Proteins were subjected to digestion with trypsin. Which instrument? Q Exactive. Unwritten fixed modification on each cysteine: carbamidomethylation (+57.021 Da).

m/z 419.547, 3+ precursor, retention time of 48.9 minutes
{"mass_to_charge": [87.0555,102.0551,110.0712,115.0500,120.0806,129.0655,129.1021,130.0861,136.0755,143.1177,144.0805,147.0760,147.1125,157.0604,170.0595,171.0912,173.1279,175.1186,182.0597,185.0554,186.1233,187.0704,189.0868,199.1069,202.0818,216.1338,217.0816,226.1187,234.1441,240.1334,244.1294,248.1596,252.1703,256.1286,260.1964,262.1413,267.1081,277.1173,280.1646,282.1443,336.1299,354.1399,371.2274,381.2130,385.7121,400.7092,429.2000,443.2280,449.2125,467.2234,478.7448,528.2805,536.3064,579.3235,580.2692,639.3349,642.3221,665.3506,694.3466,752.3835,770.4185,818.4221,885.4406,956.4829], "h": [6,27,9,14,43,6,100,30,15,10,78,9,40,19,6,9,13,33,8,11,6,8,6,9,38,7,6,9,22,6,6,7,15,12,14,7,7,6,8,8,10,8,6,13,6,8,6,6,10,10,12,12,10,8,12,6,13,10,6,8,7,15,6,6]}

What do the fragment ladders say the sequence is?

Neutral mass 1255.619 Da (precursor m/z 419.547, 3+).

y series, C-terminal end first, starting from the mass of water plus a proton (19.018):
y1 147.1125: +128.0947 = K
y2 234.1441: +87.0316 = S
y3 381.2130: +147.0689 = F
y4 528.2805: +147.0675 = F
y5 642.3221: +114.0416 = N
y6 770.4185: +128.0964 = K
y7 885.4406: +115.0221 = D
y8 956.4829: +71.0423 = A
Going from the last y ion to the whole peptide (MH+): 300.14 = unidentified residues

So far the sequence reads <300.14>ADKNFFSK, with masses in place of the unread parts.

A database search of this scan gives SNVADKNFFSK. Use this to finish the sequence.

300.14 = SNV (calculated 300.143)
Whole peptide: calculated 1255.620 Da, measured 1255.619.

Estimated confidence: 0.99
Assignments:
147.1125 → y1
234.1441 → y2
381.2130 → y3
528.2805 → y4
642.3221 → y5
770.4185 → y6
385.7121 → y6^2
885.4406 → y7
443.2280 → y7^2
956.4829 → y8
478.7448 → y8^2
202.0818 → b2
129.1021 → y1-H2O
130.0861 → y1-NH3
216.1338 → y2-H2O
256.1286 → y4-NH3^2
185.0554 → b2-NH3
87.0555 → immonium N
120.0806 → immonium F